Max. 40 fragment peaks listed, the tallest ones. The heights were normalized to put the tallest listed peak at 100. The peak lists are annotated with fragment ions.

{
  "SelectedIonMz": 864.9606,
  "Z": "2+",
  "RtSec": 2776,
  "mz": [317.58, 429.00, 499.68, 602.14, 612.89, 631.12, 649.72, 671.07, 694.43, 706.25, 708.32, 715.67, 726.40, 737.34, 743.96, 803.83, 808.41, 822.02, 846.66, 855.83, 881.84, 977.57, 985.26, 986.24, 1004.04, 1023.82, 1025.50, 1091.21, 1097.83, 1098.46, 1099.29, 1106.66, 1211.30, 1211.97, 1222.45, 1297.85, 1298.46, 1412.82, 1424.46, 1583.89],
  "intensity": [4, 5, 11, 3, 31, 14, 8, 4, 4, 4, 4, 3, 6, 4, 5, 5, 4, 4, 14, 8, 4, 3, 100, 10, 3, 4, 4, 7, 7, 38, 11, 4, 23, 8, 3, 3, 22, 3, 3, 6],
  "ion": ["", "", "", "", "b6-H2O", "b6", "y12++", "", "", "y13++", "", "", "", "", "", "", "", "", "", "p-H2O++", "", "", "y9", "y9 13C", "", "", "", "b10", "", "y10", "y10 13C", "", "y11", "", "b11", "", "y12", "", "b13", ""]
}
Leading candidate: DMALSILPHLMTTSAK
Estimated confidence: secure, 99%
Precursor neutral mass: 1727.907 Da

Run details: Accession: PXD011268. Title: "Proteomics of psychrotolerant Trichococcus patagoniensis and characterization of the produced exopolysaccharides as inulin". Organism(s): Trichococcus patagoniensis. The sample: strain: DSM 18806T; material: cells; treatment: growth at 30 °C; extract: French press lysate, in-gel tryptic digest; fraction: gel slice b. Enzymatic digestion was performed using trypsin. Which instrument and fragmentation? LTQ Orbitrap and CID. Fragment masses are of low resolution, good to about 0.5 m/z.